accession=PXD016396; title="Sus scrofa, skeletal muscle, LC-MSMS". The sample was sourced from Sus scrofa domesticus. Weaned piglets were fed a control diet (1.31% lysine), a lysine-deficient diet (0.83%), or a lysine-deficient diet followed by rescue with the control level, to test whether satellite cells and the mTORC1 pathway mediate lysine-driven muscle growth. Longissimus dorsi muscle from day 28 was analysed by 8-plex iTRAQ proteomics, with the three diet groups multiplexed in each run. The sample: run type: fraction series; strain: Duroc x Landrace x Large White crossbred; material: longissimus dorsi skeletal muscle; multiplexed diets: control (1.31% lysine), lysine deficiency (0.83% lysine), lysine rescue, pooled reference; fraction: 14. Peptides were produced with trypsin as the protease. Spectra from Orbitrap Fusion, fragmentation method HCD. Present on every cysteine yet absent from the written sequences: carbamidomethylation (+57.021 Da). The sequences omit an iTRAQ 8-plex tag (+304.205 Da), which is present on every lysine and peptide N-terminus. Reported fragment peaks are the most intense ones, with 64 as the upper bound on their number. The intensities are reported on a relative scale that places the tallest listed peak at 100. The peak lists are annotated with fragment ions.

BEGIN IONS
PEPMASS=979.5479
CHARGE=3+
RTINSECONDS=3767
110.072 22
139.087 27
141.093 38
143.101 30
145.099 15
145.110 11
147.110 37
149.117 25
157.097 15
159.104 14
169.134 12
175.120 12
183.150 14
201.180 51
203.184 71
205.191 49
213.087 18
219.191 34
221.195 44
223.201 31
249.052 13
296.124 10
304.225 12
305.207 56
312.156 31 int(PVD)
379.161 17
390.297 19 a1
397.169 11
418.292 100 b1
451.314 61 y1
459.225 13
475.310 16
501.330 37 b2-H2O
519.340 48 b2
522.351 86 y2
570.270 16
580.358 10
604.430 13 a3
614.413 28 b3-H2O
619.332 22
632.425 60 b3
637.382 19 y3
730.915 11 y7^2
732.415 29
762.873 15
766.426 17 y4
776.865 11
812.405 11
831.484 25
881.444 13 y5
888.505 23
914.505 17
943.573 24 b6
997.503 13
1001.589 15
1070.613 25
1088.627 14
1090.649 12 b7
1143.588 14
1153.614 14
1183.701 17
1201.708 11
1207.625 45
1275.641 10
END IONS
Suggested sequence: ITLPVDFVTADKFDEN(+0.98)AK
Confidence in the match: almost certain
Other possibilities: n/a
PTMs: deamidation on N16
Formula: C113[13C]21H214N29[15N]3O40
Measured neutral mass: 2935.622 Da